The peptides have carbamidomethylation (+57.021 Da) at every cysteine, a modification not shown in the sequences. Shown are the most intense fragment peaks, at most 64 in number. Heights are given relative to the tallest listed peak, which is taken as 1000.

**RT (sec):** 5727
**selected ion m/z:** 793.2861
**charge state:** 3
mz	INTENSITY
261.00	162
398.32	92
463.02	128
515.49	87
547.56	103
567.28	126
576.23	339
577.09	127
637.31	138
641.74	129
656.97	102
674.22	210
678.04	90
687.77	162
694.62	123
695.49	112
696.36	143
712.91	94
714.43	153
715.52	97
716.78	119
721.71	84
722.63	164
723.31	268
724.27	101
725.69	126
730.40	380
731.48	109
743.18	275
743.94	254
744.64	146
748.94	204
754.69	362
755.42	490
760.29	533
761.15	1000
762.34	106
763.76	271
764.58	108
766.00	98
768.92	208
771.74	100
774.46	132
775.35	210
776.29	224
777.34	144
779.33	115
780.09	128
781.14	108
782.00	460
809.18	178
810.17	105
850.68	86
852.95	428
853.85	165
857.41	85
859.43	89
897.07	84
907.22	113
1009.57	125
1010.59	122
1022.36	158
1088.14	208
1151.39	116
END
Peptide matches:
* S[Phospho]PES[Phospho]LSS[Phospho]PAMEDLAM[Oxidation]EWGGK (prob. 75%)
* S[Phospho]PESLS[Phospho]S[Phospho]PAMEDLAM[Oxidation]EWGGK (prob. 10%)
The fragments leave the site open.
Protein: Microtubule-associated protein 1A (Map1a, Q9QYR6)
Species: Mus musculus
Assigned peaks, assuming the first: y3 261.00 | b4-H3PO4 463.02 | y5 or y10++ 576.23 | y11++ 641.74 | b5 674.22 | y6 723.31 | y6 iso1 724.27 | y13++ 725.69 | b6-H2O 743.18 | y7-H2O 776.29 | y7-H2O iso1 777.34 | b14-H3PO4++ 779.33 | y14++ 809.18 | y15++ or b15-H3PO4++ 852.95 | y8 907.22 | y9 1022.36 | b18++ 1088.14 | y10 1151.39

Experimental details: Sample organism: Mus musculus. Recorded for this sample: material: hippocampus; time: 9 months of age; extract: TiO2-enriched phosphopeptides. The protein sample was treated with trypsin for digestion. Fragmentation by CID; spectra measured on LTQ Orbitrap Elite. Fragment m/z values are accurate only to about 0.5.